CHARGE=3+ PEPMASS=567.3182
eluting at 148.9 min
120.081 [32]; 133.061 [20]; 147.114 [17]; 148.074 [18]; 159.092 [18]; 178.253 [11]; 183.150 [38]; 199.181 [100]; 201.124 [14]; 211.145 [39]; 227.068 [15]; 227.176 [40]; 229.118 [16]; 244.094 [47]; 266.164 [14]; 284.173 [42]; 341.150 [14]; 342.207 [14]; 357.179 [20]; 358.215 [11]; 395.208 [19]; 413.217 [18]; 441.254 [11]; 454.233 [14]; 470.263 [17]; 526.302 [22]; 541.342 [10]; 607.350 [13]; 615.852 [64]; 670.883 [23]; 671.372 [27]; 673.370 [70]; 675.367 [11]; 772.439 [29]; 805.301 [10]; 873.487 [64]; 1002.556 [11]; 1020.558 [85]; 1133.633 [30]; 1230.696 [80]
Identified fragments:
ion	m/z
a2	199.18
y8	1020.56
y10	1230.70
y5	673.37
y10^2	615.85
y7	873.49
int DQ	244.09
y2	284.17
b2	227.18
int PL	211.15
int PL-CO	183.15
immonium F	120.08
y9	1133.63
y6	772.44
y11-NH3^2	671.37
y4	526.30
int LDQ	357.18
y3-H2O	395.21
y3	413.22
y1	147.11
b4	470.26
int LD	229.12
int TV	201.12
b3	342.21
int LDQP	454.23
int DQP	341.15
y2-H2O	266.16
y8-H2O	1002.56
int PLF	358.22
Best candidate: ILDQPLFTVFLEHK
Conf.: 99%
Chemical formula: C82H126N18O21
Monoisotopic mass: 1698.9345 Da
Precursor error: -1.0 ppm
Intensity explained: 86%
Cleavages seen: 12 of 13
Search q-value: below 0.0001
Species: Caenorhabditis elegans
Precursor neutral mass: 1698.933 Da
Order taken from the database: none

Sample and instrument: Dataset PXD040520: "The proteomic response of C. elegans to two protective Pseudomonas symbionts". Species: Caenorhabditis elegans. Conditions of this sample: material: whole body; genotype: wild type; treatment: Pseudomonas lurida MYb11; time: 12 h post L4 (young adult); medium: peptone-free medium plates. Digestion: trypsin. Instrument and fragmentation method: Orbitrap Fusion Lumos, HCD.